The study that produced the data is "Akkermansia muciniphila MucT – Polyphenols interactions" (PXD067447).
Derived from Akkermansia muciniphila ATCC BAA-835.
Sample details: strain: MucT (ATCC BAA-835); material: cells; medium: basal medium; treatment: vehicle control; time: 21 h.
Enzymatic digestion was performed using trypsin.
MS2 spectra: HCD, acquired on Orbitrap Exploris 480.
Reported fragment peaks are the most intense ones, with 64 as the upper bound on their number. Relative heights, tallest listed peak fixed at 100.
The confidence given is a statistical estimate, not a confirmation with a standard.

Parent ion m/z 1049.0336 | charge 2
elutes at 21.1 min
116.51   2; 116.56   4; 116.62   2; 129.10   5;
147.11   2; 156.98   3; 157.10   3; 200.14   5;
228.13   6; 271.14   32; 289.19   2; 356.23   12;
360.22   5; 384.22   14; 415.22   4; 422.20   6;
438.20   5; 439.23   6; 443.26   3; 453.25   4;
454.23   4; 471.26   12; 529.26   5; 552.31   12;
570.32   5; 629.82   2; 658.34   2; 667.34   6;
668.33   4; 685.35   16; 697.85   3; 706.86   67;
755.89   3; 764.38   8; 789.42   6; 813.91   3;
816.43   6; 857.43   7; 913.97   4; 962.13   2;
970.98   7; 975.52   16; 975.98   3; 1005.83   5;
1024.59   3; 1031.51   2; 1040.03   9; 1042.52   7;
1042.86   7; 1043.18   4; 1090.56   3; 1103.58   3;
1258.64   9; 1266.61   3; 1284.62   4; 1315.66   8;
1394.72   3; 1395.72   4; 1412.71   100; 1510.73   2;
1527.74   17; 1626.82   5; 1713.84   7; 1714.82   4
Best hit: GVNISVDPGPADSVSARDAAAK [0.99]
Molecular formula: C87H145N27O33; Monoisotopic mass: 2096.0498 Da; Share of listed intensity explained: 85%; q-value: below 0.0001; Source protein: Type II and III secretion system protein (Amuc_1638, B2UM14); Location: 297-318
Ions assigned: 1412.71: y15 | 706.86: y15++ | 271.14: b3 | 1527.74: y16 | 975.52: y10 | 685.35: b7 | 384.22: b4 | 471.26: b5 | 356.23: a4 | 552.31: b6-H2O | 1040.03: p-H2O++ | 1258.64: y13 | 1315.66: y14 | 764.38: y16++ | 1713.84: y18 | 970.98: y20++ | 857.43: y18++ | 667.34: b7-H2O | 228.13: NI internal | 789.42: y8 | 570.32: b6 | 129.10: a2 | 360.22: y4 | 200.14: y2-H2O | 1626.82: y17 | 438.20: PGPAD internal | 454.23: b5-NH3 | 453.25: b5-H2O | 668.33: b7-NH3 | 415.22: ISVD internal | 913.97: y19++ | 1395.72: y15-H2O isotope | 1090.56: y11 | 1394.72: y15-H2O | 813.91: y17++ | 157.10: b2 | 443.26: a5 | 697.85: y15-H2O++ | 975.98: b21++ | 289.19: y3 | 629.82: y13++ | 147.11: y1 | 658.34: y14++